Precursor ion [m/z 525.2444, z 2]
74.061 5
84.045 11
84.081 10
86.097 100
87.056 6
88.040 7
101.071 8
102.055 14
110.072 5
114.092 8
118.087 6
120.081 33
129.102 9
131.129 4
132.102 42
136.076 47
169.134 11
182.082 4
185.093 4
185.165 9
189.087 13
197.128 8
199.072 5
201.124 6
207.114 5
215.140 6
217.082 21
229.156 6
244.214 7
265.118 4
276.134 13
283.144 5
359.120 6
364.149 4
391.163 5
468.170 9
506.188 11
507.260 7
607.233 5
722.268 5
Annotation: 86.097 [imm. L/I]; 132.102 [y1]; 120.081 [imm. F]; 217.082 [b2]; 102.055 [imm. E]; 276.134 [int. FQ]; 189.087 [a2]; 169.134 [int. PV-28]; 84.045 [imm. E-18]; 506.188 [int. FQDD]; 114.092 [y1-18]; 197.128 [int. PV]; 101.071 [imm. Q]; 88.040 [imm. D]; 359.120 [int. QDD]; 607.233 [b5]; 391.163 [int. FQD]; 722.268 [b6]; 199.072 [b2-18]; 364.149 [b3]
Match: SEFQDDPVL (99%)
Mods: none
Formula: C46H68N10O18
Error: +2.8 ppm
Intensity explained: 67%
Cleavages seen: 5 of 8
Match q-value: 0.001
Species: Homo sapiens
Neutral mass: 1048.474 Da
Residues the ladder does not order: S1-E2, Q4-D5, P7-V8

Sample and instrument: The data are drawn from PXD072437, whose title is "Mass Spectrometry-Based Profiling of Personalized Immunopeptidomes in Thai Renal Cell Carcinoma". Source species: Homo sapiens. Tissue pulverised and lysed; HLA class I complexes immunopurified with W6/32 antibody on Protein G; peptides eluted in 10% acetic acid; offline RP-HPLC into 11 pooled fractions; nano LC-MS/MS on Q Exactive, label-free. Sample details: material: kidney tumour tissue; clinical group: renal cell carcinoma; extract: HLA class I immunopeptides (W6/32 immunoprecipitation); fraction: 3. Note that the peptides were measured with no protease digestion. Instrument: Q Exactive HF.